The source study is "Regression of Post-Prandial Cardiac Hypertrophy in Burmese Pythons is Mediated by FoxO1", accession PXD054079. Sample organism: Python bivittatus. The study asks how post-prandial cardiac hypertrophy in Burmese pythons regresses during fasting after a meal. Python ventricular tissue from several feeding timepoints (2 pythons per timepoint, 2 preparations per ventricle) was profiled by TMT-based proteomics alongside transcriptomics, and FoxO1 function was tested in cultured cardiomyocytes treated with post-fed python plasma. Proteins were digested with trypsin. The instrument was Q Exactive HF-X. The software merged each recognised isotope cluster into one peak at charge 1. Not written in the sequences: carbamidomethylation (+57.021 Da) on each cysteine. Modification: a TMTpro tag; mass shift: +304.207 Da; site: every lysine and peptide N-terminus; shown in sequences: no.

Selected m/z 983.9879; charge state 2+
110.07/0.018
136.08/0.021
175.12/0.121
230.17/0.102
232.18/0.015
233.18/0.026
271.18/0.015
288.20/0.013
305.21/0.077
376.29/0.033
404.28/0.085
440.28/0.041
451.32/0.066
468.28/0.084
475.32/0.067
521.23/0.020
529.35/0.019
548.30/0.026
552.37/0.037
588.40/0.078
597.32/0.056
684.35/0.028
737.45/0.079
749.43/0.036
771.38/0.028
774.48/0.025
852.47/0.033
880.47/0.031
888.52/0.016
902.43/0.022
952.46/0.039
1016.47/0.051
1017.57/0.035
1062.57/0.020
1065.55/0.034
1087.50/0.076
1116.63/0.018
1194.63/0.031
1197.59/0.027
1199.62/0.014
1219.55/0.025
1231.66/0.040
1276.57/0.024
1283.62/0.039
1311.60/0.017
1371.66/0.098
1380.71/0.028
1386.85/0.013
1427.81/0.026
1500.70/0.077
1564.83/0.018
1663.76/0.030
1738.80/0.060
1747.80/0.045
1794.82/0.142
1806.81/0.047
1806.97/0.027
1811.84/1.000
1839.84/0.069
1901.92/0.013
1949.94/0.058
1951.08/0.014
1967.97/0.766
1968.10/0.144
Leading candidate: YESSMNAMGYGALIR [0.99]
Modifications: only the fixed ones | Elemental formula: C79[13C]7H136N20[15N]2O26S2 | Calculated monoisotopic mass: 1965.9613 Da | Matched intensity: 18% | Bonds covered: 11 of 14 | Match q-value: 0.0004 | Observed mass: 1965.961 Da | Stretches of unproven order: G9-Y10, G11-L13
Matched peaks: 175.12 y1, 288.20 y2, 529.35 y5, 749.43 y7, 880.47 y8, 1065.55 y10, 1283.62 y12, 468.28 b1, 597.32 b2, 684.35 b3, 771.38 b4, 902.43 b5, 1016.47 b6, 1087.50 b7, 271.18 y2-NH3, 440.28 a1, 136.08 imm. Y, 305.21 tag ion